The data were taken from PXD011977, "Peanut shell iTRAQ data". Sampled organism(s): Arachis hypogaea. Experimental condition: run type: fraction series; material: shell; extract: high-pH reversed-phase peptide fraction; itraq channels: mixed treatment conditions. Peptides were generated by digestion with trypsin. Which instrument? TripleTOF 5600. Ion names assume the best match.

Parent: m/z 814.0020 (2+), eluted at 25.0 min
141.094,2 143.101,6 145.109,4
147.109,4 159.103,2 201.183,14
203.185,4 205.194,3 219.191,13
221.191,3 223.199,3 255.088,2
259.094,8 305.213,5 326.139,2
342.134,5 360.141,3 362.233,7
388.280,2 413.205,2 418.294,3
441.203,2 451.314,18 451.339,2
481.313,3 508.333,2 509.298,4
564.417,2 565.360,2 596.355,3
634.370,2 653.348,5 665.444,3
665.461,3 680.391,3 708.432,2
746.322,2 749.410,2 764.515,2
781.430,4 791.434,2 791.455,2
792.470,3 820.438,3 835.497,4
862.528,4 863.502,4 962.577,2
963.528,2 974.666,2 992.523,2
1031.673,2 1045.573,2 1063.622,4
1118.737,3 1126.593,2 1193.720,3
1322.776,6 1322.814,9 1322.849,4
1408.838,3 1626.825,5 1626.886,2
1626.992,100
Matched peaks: 305.213 is tag ion; 362.233 is b1+; 451.314 is y1+; 481.313 is a2+; 509.298 is b2+; 653.348 is b4+; 665.444 is y3+; 764.515 is y4+; 835.497 is a6+; 863.502 is b6+; 962.577 is b7+; 974.666 is y6+; 1031.673 is y7+; 1063.622 is b8+; 1626.992 is prec+
Best hit: (itraq8)-GFSGPIVTLK(itraq8)
Estimated probability: 0.99
Could also be: none close
Molecular formula: C62[13C]14H127N17[15N]2O19
Monoisotopic mass: 1625.9966 Da
Error: -4.4 ppm
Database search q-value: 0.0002